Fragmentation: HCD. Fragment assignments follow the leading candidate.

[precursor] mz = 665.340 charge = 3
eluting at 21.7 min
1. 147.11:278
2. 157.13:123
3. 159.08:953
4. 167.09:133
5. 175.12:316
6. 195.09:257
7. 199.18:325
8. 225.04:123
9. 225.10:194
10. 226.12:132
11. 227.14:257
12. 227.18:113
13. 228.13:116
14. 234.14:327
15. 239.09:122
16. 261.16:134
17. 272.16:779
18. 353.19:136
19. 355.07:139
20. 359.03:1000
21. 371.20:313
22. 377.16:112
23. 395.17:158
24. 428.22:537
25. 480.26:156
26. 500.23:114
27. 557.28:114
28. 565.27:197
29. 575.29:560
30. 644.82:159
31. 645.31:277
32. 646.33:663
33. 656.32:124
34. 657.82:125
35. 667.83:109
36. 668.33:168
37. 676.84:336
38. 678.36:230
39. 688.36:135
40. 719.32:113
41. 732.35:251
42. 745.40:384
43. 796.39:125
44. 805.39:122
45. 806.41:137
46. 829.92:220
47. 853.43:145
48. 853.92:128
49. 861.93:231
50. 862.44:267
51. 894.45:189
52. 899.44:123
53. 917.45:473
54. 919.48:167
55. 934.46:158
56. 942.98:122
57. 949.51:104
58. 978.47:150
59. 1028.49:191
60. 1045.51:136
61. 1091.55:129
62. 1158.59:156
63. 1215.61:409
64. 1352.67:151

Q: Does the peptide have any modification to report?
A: Nope.

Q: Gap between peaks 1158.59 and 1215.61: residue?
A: A difference of 57.02 is observed; it matches glycine (G), residue mass 57.02.

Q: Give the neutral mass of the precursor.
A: First m/z − 1.00728, then × 3: 1992.998 Da.

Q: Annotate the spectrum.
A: y1 = 147.11, b2 = 159.08, int HG-CO = 167.09, int HG = 195.09, int LL-CO = 199.18, int HS = 225.10, int LL = 227.18, y2 = 234.14, b3 = 272.16, y3-H2O = 353.19, y3 = 371.20, int EQH-H2O = 377.16, int EQH = 395.17, y4 = 428.22, y5-H2O = 557.28, y5 = 575.29, y6 = 646.33, y13-H2O^2 = 667.83, y13-NH3^2 = 668.33, y13^2 = 676.84, y14-NH3^2 = 732.35, y7 = 745.40, y15-H2O^2 = 796.39, y15^2 = 805.39, y16-NH3^2 = 853.43, y16^2 = 861.93, y16^2 isotope = 862.44, y9-H2O = 899.44, y9 = 917.45, b9 = 949.51, y10-NH3 = 1028.49, y10 = 1045.51, y11 = 1158.59, y12 = 1215.61, y13 = 1352.67

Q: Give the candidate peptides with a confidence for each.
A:
1. SALLEQHGLQGDVAFGHSK, 0.99

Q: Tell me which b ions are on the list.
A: b2, b3 and b9.

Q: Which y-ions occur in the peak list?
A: y1, y2, y3, y4, y5, y6, y7, y9, y10, y11, y12, y13, y15 and y16.

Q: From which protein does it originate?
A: Unconventional myosin-Ig (MYO1G, B0I1T2), residues 672 to 690.